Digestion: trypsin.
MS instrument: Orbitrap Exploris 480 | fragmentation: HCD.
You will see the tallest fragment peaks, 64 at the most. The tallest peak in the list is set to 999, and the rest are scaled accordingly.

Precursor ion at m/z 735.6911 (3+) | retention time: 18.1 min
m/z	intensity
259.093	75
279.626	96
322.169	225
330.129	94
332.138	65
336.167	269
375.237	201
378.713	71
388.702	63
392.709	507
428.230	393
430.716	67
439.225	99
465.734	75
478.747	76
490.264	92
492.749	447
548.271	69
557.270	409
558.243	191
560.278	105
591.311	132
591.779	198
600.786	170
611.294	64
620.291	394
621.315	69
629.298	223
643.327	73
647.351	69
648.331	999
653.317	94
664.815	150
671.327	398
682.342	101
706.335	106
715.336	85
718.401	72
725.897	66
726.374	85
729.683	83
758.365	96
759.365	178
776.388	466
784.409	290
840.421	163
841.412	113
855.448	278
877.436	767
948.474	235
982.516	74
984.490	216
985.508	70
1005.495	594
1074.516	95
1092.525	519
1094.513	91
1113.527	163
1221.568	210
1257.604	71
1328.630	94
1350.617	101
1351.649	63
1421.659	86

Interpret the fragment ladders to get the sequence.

The precursor's neutral mass is 2204.051 Da, given m/z 735.6911 and charge 3+.

The y series is read from the C-terminus and starts from water plus a proton (19.018):
y 375.237: +356.219 = an unassigned stretch
y 490.264: +115.027 = D
y 591.311: +101.047 = T
y 648.331: +57.020 = G
y 776.388: +128.057 = Q
y 877.436: +101.048 = T
y 948.474: +71.038 = A
y 1005.495: +57.021 = G
y 1092.525: +87.030 = S
y 1221.568: +129.043 = E
y 1350.617: +129.049 = E
y 1421.659: +71.042 = A
The last y ion falls 783.40 short of MH+, which corresponds to an unassigned stretch

b ladder, read from the N-terminal end, beginning with a proton (1.007):
b 558.243: +557.236 = an unassigned stretch
b 671.327: +113.084 = L/I
b 784.409: +113.082 = L/I
b 855.448: +71.039 = A
b 984.490: +129.042 = E
b 1113.527: +129.037 = E
b 1328.630: +215.103 = a gap, perhaps N + T, or Q + S

What the steps support is [557.236]LLAEESGATQGTD[356.219]; they leave the rest open. Read L as L or I.

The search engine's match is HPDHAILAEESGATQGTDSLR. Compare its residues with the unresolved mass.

557.236 = HPDHA (calculated 557.235)
356.219 = SLR (calculated 356.217)
Calculated mass 2204.046 Da; observed 2204.051 Da.

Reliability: 0.99
Fragment matches: 375.24 = y3 | 490.26 = y4 | 591.31 = y5 | 648.33 = y6 | 776.39 = y7 | 388.70 = y7 2+ | 877.44 = y8 | 439.23 = y8 2+ | 948.47 = y9 | 1005.50 = y10 | 1092.53 = y11 | 1221.57 = y12 | 611.29 = y12 2+ | 1350.62 = y13 | 1421.66 = y14 | 558.24 = b5 | 279.63 = b5 2+ | 671.33 = b6 | 336.17 = b6 2+ | 784.41 = b7 | 392.71 = b7 2+ | 855.45 = b8 | 428.23 = b8 2+ | 984.49 = b9 | 492.75 = b9 2+ | 1113.53 = b10 | 557.27 = b10 2+ | 600.79 = b11 2+ | 629.30 = b12 2+ | 1328.63 = b13 | 664.82 = b13 2+ | 715.34 = b14 2+ | 759.37 = y7-NH3 | 430.72 = y8-NH3 2+ | 465.73 = y9-H2O 2+ | 1074.52 = y11-H2O | 332.14 = b3-H2O | 653.32 = b6-H2O | 548.27 = b10-H2O 2+ | 591.78 = b11-H2O 2+ | 620.29 = b12-H2O 2+ | 706.34 = b14-H2O 2+ | 729.68 = precursor-H2O 3+ | 259.09 = internal EE | 330.13 = internal AEE | 647.35 = internal PDHAIL